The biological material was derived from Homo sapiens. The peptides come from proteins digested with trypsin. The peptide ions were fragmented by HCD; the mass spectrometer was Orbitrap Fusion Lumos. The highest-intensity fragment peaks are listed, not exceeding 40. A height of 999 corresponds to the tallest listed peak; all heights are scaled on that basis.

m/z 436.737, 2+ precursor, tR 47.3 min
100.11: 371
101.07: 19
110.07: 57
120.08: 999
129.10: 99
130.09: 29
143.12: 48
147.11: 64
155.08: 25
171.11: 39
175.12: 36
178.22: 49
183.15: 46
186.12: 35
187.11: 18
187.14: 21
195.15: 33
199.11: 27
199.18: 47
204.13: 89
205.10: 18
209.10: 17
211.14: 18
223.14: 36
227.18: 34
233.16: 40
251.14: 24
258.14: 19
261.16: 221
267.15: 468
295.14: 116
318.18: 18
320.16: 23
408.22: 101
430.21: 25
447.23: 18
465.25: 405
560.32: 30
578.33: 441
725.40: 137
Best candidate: FFIGFGGK (very high)
Chemical formula: C45H61N9O9 | Calculated monoisotopic mass: 871.4592 Da | Bond coverage: 7 of 7 | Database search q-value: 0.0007 | Protein match: Ribokinase (RBKS, Q9H477) | Residues: 47-54 | Observed mass: 871.459 Da | Stretches of unproven order: none
Annotated peaks: 147.11 y1; 204.13 y2; 261.16 y3; 578.33 y6; 725.40 y7; 295.14 b2; 408.22 b3; 465.25 b4; 129.10 y1-H2O; 130.09 y1-NH3; 186.12 y2-H2O; 187.11 y2-NH3; 447.23 b4-H2O; 267.15 a2; 143.12 int(IG-CO); 171.11 int(IG); 205.10 int(GF); 318.18 int(FIG); 120.08 immonium F